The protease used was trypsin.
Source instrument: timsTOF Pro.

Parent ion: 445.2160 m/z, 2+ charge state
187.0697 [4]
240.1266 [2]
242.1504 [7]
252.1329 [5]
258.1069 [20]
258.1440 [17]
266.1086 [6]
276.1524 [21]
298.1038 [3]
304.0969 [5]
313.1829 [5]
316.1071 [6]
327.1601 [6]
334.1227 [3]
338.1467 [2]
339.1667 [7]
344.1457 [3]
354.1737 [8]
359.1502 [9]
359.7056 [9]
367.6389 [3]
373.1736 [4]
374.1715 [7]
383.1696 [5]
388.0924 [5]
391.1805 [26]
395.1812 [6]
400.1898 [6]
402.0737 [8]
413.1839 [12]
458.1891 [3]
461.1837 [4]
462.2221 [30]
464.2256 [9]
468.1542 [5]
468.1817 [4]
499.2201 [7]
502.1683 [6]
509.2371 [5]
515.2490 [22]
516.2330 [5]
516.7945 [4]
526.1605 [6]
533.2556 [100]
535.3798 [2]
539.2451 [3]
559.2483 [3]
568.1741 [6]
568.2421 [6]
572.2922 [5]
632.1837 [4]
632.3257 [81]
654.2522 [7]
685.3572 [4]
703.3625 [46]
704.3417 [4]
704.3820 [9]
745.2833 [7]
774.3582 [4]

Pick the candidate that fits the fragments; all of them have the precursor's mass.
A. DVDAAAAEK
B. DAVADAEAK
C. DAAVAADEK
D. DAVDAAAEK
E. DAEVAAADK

C, DAAVAADEK.

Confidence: secure
Identified fragments: 187.0697 [b2+]; 242.1504 [int. AAV]; 258.1069 [b3+]; 258.1440 [y2-H2O+]; 276.1524 [y2+]; 339.1667 [b4-H2O+]; 373.1736 [y3-H2O+]; 391.1805 [y3+]; 462.2221 [y4+]; 515.2490 [y5-H2O+]; 516.2330 [y5-NH3+]; 533.2556 [y5+]; 632.3257 [y6+]; 685.3572 [y7-H2O+]; 703.3625 [y7+]